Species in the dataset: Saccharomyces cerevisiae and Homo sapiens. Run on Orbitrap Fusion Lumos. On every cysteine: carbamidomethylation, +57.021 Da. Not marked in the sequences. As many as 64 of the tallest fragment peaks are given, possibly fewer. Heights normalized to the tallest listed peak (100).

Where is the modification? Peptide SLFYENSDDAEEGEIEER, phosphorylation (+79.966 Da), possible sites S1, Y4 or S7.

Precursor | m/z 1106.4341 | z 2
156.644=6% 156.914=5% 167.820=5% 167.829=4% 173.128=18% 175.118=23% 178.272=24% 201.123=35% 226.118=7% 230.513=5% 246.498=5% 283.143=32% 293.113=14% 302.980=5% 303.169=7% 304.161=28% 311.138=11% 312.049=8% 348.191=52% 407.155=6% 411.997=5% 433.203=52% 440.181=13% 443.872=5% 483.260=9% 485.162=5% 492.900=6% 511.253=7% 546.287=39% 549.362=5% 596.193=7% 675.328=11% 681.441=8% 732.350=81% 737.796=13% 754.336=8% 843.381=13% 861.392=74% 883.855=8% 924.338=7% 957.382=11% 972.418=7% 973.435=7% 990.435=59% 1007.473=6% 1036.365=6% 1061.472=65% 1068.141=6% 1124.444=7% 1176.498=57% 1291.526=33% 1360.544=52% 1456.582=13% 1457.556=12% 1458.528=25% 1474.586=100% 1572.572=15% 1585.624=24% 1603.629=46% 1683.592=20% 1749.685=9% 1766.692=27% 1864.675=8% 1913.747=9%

On the basis of b6 at 754.336, y12 at 1458.528 and y13 at 1572.572, the site that fits is S7, not Y4. On the basis of b2 at 201.123, b3 at 348.191 and y12 at 1458.528, the site that fits is S7, not S1. The peptide is SLFYENS[+79.9663]DDAEEGEIEER; the site is S7.

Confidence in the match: 0.99
Fragment assignments:
a2	173.128
y1	175.118
b2	201.123
int(FY-CO)	283.143
int(YE)	293.113
y2	304.161
int(FY)	311.138
b3	348.191
int(YEN)	407.155
y3	433.203
int(FYE)	440.181
a4	483.260
b4	511.253
y4	546.287
y5	675.328
y6	732.350
y13-H3PO4++	737.796
b6	754.336
y7-H2O	843.381
y7	861.392
y15-H3PO4++	883.855
y16-H3PO4++	957.382
y8-H2O	972.418
y8-H2O isotope	973.435
y8	990.435
b8	1036.365
y9	1061.472
b10-H3PO4	1124.444
y10	1176.498
y11	1291.526
y12-H3PO4	1360.544
y12	1458.528
y13-H3PO4	1474.586
y13	1572.572
y14-H3PO4	1603.629
y14-H2O	1683.592
y15-H3PO4	1766.692
y15	1864.675
y16-H3PO4	1913.747